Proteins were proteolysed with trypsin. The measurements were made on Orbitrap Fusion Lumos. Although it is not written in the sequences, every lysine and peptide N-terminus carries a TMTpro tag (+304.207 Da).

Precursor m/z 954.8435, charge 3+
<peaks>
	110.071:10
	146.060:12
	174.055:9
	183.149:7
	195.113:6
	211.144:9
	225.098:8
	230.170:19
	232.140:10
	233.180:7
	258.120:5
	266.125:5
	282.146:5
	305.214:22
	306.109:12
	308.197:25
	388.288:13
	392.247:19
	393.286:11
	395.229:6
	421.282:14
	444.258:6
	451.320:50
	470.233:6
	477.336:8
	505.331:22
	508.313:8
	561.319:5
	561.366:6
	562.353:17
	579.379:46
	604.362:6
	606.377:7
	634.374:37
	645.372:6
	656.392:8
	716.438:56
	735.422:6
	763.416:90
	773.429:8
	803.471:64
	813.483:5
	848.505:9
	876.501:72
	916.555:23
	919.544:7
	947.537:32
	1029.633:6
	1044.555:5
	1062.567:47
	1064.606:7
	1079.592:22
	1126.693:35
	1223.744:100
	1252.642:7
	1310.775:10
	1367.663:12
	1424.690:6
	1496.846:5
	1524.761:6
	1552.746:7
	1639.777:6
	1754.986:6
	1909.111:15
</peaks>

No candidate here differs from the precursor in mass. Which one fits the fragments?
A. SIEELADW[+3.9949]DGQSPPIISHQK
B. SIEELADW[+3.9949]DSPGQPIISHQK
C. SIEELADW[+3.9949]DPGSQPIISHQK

It is A, SIEELADW[+3.9949]DGQSPPIISHQK.

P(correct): 0.90
Assigned peaks:
- y1, 451.320
- y2, 579.379
- y3, 716.438
- y4, 803.471
- y5, 916.555
- y6, 1029.633
- y7, 1126.693
- y8, 1223.744
- y9, 1310.775
- b1, 392.247
- b2, 505.331
- b3, 634.374
- b4, 763.416
- b5, 876.501
- b6, 947.537
- b7, 1062.567
- b8, 1252.642
- b9, 1367.663
- b10, 1424.690
- b11, 1552.746
- b12, 1639.777
- y2-H2O, 561.366
- y2-NH3, 562.353
- b7-H2O, 1044.555
- a2, 477.336
- a3, 606.377
- a4, 735.422
- a5, 848.505
- a6, 919.544
- a11, 1524.761
- int(PI-CO), 183.149
- int(PP), 195.113
- int(PI), 211.144
- int(SH), 225.098
- int(HQ), 266.125
- int(SPP), 282.146
- int(DW[+3.9949]), 306.109
- int(PPI), 308.197
- int(SPPI), 395.229
- int(PPII), 421.282
- int(PPIIS), 508.313
- int(PPIISH), 645.372
- immonium H, 110.071
- cleaved tag, 305.214